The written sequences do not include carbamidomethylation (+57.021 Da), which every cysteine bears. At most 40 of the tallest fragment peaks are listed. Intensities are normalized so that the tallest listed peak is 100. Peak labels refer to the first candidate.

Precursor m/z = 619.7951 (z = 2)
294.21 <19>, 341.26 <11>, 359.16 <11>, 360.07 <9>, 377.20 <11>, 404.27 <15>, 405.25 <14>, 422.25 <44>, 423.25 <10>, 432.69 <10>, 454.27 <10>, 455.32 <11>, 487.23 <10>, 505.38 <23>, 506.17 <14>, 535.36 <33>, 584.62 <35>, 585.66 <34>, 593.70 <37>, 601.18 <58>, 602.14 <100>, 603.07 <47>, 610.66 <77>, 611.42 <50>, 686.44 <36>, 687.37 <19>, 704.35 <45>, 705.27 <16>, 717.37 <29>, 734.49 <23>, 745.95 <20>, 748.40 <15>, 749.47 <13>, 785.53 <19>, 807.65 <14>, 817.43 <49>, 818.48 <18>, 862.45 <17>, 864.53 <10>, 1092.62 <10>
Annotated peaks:
294.21	y2
422.25	y3
535.36	y4
734.49	y6
862.45	y7
377.20	b3
704.35	b6
817.43	b7
1092.62	b9
404.27	y3-H2O
717.37	y6-NH3
359.16	b3-H2O
487.23	b4-H2O
505.38	b4 or y8++
610.66	parent-H2O++
423.25	y3 iso1
705.27	b6 iso1
818.48	b7 iso1
Candidate peptides:
  (fo)-NSFQQALQM(ox)K, 0.70
  NS(fo)FQQALQM(ox)K, 0.15
Taxon: Saccharomyces cerevisiae
Observed mass: 1237.576 Da

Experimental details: The biological material was derived from Saccharomyces cerevisiae. Sample details: material: Snf2-GFP affinity purification; extract: GFP nanobody pull-down, in-gel trypsin digest. Proteins were subjected to digestion with trypsin. Instrument used: Orbitrap Fusion. Fragment m/z values are accurate only to about 0.5.